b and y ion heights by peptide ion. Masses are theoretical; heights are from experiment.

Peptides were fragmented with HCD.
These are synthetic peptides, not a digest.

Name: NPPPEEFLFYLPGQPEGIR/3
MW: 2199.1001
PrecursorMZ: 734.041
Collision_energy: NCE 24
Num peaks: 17
136.074 31 Imm-Y
175.119 2 y1
286.164 1 y5^2
427.230 69 y8^2
483.772 10 y9^2
571.320 13 y5
699.378 2 y6
756.400 6 y7
811.362 2 b7
853.453 100 y8
924.446 11 b8
966.537 6 y9
995.009 2 y17^2
1071.515 28 b9
1129.600 2 y10
1234.578 19 b10
1347.662 12 b11

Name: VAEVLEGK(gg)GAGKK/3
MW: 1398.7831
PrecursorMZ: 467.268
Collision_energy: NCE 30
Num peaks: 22
147.113 13 y1
171.113 39 b2
275.208 2 y2
300.155 33 b3
332.229 7 y3
351.716 2 y6^2
380.227 8 y7^2
399.224 4 b4
403.266 2 y4
444.749 12 y8^2
460.288 19 y5
501.291 56 y9^2
550.825 43 y10^2
563.299 3 b11^2
615.346 64 y11^2
641.350 1 b6
650.865 100 y12^2
702.426 6 y6
759.447 41 y7
888.490 37 y8
1001.574 27 y9
1100.642 5 y10

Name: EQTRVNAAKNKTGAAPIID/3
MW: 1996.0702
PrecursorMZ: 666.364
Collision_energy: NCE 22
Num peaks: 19
134.045 3 y1
247.129 40 y2
258.108 3 b2
400.206 3 b7^2
435.725 2 b8^2
457.266 16 y4
499.773 2 b9^2
500.277 2 y10^2
528.303 2 y5
620.841 3 b11^2
671.365 2 b12^2
735.395 5 b14^2
770.913 40 b15^2
819.440 2 b16^2
870.443 3 b8
875.982 100 b17^2
932.524 4 b18^2
998.538 1 b9
999.547 3 y10

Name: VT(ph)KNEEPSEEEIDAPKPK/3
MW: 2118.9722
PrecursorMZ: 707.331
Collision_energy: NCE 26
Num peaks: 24
244.166 34 y2
270.679 11 y5^2
372.261 3 y3
384.734 12 y7^2
449.256 8 y8^2
469.313 37 y4
513.777 11 y9^2
540.350 40 y5
547.724 5 b9^2
578.298 7 y10^2
612.245 17 b10^2
655.377 100 y6
670.341 55 y12^2
676.766 10 b11^2
734.862 5 y13^2
768.461 56 y7
781.313 8 b6
856.405 24 y15^2
897.504 30 y8
920.452 11 y16^2
1026.547 18 y9
1155.589 8 y10
1242.621 6 y11
1339.674 5 y12

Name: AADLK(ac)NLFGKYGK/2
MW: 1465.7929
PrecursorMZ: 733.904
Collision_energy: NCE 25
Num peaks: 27
143.081 6 b2
147.113 13 y1
204.134 36 y2
258.108 41 b3
367.198 49 y3
371.193 17 b4
495.293 10 y4
541.298 25 b5
548.811 20 y9^2
552.314 46 y5
605.353 87 y10^2
655.341 13 b6
660.851 2 b12^2
662.867 100 y11^2
698.385 27 y12^2
699.382 55 y6
768.425 25 b7
812.466 25 y7
915.493 15 b8
926.509 86 y8
972.515 5 b9
1096.615 55 y9
1100.610 12 b10
1209.699 7 y10
1263.673 27 b11
1320.695 11 b12
1324.726 8 y11

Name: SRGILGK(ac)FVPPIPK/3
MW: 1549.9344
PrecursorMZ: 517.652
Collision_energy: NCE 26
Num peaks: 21
147.113 1 y1
244.166 12 y2
276.181 16 y5^2
325.715 3 y6^2
377.732 27 b7^2
414.246 3 b4
451.266 14 b8^2
454.302 5 y4
484.302 2 y8^2
500.801 3 b9^2
527.330 7 b5
549.327 2 b10^2
551.355 100 y5
584.352 6 b6
597.853 1 b11^2
650.424 20 y6
654.395 1 b12^2
754.457 28 b7
797.492 29 y7
901.525 25 b8
1000.594 9 b9

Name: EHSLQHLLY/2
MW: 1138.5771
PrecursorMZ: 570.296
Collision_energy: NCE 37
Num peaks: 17
182.081 24 y1
267.109 94 b2
295.165 30 y2
298.145 2 b5^2
354.141 23 b3
366.675 100 b6^2
423.217 16 b7^2
467.225 19 b4
479.759 1 b8^2
505.775 1 y8^2
545.308 13 y4
595.283 94 b5
673.367 1 y5
732.342 64 b6
845.426 7 b7
873.483 4 y7
958.510 1 b8

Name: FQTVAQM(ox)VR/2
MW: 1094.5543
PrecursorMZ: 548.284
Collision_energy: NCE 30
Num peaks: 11
175.119 6 y1
274.187 4 y2
276.134 56 b2
310.663 2 y5^2
377.182 13 b3
421.223 6 y3
549.281 17 y4
620.318 52 y5
719.387 31 y6
820.435 100 y7
948.493 2 y8

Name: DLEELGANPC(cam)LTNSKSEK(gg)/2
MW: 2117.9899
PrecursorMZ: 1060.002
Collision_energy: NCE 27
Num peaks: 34
229.118 11 b2
261.156 11 y1
358.161 17 b3
390.198 1 y2
477.230 6 y3
487.203 35 b4
600.288 14 b5
605.325 6 y4
639.311 9 y10^2
657.309 13 b6
692.357 9 y5
696.333 5 y11^2
728.346 19 b7
760.362 5 y13^2
806.400 11 y6
816.904 11 y14^2
842.389 11 b8
881.425 6 y15^2
907.448 20 y7
939.442 2 b9
945.947 4 y16^2
1002.489 2 y17^2
1020.532 9 y8
1099.472 2 b10
1180.563 6 y9
1212.557 2 b11
1277.615 100 y10
1313.604 2 b12
1391.658 30 y11
1462.695 10 y12
1519.717 32 y13
1632.801 6 y14
1761.844 2 y15
1858.849 2 b17